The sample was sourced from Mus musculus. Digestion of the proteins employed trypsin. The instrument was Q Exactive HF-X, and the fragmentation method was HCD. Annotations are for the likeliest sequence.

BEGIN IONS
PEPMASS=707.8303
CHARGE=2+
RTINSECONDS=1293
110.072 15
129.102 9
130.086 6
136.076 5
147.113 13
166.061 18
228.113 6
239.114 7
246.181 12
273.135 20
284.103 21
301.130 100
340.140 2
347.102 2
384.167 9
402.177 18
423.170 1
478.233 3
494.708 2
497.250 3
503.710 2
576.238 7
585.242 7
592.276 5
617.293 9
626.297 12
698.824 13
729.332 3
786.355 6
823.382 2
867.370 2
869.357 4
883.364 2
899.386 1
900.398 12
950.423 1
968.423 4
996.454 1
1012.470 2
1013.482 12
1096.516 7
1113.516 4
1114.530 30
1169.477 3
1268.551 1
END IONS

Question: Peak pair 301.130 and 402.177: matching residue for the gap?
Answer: Taking the difference yields 101.047, in agreement with threonine (T), residue mass 101.048.

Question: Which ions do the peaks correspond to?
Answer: 110.07 (imm H), 129.10 (y(1)-18), 130.09 (y(1)-17), 136.08 (imm Y), 147.11 (y(1)), 239.11 (HT internal), 246.18 (y(2)), 273.14 (a(2)), 301.13 (b(2)), 347.10 (NCE internal), 384.17 (b(3)-18), 402.18 (b(3)), 423.17 (NGHN internal), 478.23 (y(4)), 497.25 (b(4)-18), 576.24 (b(10)-18^2), 585.24 (b(10)^2), 592.28 (y(5)), 617.29 (y(11)-18^2), 626.30 (y(11)^2), 698.82 (p-18^2), 729.33 (y(6)), 786.36 (y(7)), 823.38 (b(7)), 883.36 (y(8)-17), 900.40 (y(8)), 996.45 (y(9)-17), 1013.48 (y(9)), 1096.52 (y(10)-18), 1114.53 (y(10)), 1169.48 (b(10)), 1268.55 (b(11))

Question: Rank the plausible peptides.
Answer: YHTINGHNCEVK (confidence 0.99)

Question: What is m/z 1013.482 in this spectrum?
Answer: Identity of m/z 1013.482: y(9) - the last 9 residues (INGHNCEVK), charge 1+.

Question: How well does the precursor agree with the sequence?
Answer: From the calculated m/z, 707.8302, an error of +0.1 ppm follows.

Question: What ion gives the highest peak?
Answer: m/z: 301.130 | Ion: b(2) | Description: the first 2 residues (YH), charge 1+